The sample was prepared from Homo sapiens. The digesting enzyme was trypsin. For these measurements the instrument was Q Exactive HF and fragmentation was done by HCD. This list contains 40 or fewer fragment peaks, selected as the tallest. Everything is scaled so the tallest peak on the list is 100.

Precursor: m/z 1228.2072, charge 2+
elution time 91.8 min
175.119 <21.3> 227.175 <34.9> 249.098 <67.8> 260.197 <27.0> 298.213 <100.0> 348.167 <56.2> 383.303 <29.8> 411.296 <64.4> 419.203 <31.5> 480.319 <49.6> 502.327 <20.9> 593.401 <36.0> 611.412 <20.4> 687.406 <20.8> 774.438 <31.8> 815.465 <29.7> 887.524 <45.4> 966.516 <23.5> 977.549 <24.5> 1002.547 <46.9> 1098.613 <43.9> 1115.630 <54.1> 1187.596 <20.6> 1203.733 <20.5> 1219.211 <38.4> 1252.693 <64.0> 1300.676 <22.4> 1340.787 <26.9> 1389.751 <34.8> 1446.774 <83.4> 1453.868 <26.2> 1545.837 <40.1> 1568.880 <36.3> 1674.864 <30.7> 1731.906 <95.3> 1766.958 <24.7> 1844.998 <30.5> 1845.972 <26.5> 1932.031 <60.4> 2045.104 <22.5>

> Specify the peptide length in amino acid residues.
The peptide is 23 residues long.

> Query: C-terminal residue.
Lysine (K).

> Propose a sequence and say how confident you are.
LLALLSLGEVGHHIDLSGQLELK 0.99

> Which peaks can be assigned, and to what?
ion	m/z
b2	227.175
y2	260.197
b3	298.213
a4	383.303
b4	411.296
y4	502.327
b6-H2O	593.401
b6	611.412
y6	687.406
y7	774.438
y8	887.524
y18^2+	966.516
b19^2+	977.549
y9	1002.547
b21^2+	1098.613
y10	1115.630
b12	1203.733
precursor-H2O^2+	1219.211
y11	1252.693
b13	1340.787
y12	1389.751
y13	1446.774
b14	1453.868
y14	1545.837
b15	1568.880
y15	1674.864
y16	1731.906
y17	1844.998
y18	1932.031
y19	2045.104

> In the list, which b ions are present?
b2, b3, b4, b6, b12, b13, b14, b15, b19 and b21.

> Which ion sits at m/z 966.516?
Peak at m/z 966.516, assigned y18^2+: the last 18 residues (SLGEVGHHIDLSGQLELK), charge 2+.